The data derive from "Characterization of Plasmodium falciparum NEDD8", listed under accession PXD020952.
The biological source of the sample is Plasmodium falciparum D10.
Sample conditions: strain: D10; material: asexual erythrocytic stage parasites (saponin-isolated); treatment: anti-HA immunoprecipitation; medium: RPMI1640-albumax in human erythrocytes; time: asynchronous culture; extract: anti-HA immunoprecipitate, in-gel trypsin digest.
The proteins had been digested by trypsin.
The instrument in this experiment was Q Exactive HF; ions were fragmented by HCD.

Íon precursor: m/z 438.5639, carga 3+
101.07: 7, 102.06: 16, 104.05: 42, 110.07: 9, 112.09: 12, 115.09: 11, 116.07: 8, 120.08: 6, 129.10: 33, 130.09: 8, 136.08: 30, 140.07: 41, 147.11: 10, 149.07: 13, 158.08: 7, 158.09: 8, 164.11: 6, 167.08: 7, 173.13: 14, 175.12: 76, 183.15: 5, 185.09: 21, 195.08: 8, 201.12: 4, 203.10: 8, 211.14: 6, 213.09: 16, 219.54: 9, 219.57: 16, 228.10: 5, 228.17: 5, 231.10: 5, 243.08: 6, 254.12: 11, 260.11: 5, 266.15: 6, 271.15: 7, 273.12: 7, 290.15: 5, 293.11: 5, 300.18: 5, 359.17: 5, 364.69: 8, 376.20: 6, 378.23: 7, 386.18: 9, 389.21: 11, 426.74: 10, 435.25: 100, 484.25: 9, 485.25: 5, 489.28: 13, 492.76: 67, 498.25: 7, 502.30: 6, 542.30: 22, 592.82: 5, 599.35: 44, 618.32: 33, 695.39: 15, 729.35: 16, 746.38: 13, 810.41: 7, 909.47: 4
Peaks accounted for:
y1 +R: 175.12
y2 +D: 290.15
y3 +V: 389.21
y4 +L: 502.30
y5 +P: 599.35
y5(2+): 300.18
y6(2+) +R: 378.23
y7(2+) +N: 435.25
y8(2+) +D: 492.76
y9(2+) +V: 542.30
y10(2+) +T: 592.82
b2 +ET: 231.10
y1-17: 158.09
y2-17: 273.12
y7-17(2+): 426.74
y8-17(2+): 484.25
b2-18: 213.09
a1: 102.06
a2: 203.10
internal TV-28: 173.13
internal PL-28: 183.15
internal TV: 201.12
internal PL: 211.14
internal NR: 271.15
internal DNR: 386.18
internal VDNR: 485.25
imm R-17: 112.09
Candidate peptides: {"ETVDNRPLVDR": "99%"}
Mods: none
Formula: C54H92N18O20
Source protein: Elongation factor 1-gamma, putative (PF3D7_1338300, A0A5K1K967)
Location: 397-407
Protein's organism: Plasmodium falciparum
Neutral mass: 1312.670 Da
Order not shown by the fragments: none